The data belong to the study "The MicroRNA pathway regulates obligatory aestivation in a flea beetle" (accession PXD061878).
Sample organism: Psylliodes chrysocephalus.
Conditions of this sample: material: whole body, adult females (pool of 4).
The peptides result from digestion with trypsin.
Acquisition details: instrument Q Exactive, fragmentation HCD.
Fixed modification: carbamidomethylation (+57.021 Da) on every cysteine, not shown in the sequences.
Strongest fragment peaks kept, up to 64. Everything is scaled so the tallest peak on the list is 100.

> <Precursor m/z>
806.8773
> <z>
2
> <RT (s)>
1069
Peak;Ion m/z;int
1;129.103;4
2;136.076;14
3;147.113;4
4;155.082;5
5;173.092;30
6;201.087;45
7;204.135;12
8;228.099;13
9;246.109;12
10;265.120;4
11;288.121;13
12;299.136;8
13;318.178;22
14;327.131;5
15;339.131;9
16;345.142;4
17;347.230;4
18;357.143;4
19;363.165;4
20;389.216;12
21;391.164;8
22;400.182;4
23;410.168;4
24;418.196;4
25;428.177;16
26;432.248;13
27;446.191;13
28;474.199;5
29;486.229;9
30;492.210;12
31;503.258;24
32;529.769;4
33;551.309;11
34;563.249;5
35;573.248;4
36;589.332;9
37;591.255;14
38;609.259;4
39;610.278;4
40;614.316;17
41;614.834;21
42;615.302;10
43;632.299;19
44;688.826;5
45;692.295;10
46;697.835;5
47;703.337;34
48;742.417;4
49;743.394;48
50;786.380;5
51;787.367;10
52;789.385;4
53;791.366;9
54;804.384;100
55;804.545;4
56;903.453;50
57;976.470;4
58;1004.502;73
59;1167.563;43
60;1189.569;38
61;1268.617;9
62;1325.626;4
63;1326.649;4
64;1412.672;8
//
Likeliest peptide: AESGTYTVTAENANGK, very high, 99%
Mods: none; Matched intensity: 69%; Cleavages seen: 14 of 15; Neutral mass: 1611.740 Da
Fragment matches: [(129.103, "y1-H2O"), (136.076, "imm Y"), (147.113, "y1"), (173.092, "a2"), (201.087, "b2"), (204.135, "y2"), (228.099, "SGT-H2O internal"), (246.109, "SGT internal"), (265.120, "TY internal"), (288.121, "b3"), (318.178, "y3"), (327.131, "b4-H2O"), (345.142, "b4"), (389.216, "y4"), (418.196, "a5"), (428.177, "b5-H2O"), (446.191, "b5"), (486.229, "y5-NH3"), (503.258, "y5"), (609.259, "b6"), (632.299, "y6"), (692.295, "b7-H2O"), (697.835, "y14-H2O 2+"), (703.337, "y7"), (786.380, "y8-H2O"), (787.367, "y8-NH3"), (791.366, "b8-H2O"), (804.384, "y8"), (903.453, "y9"), (1004.502, "y10"), (1167.563, "y11"), (1268.617, "y12"), (1325.626, "y13"), (1412.672, "y14")]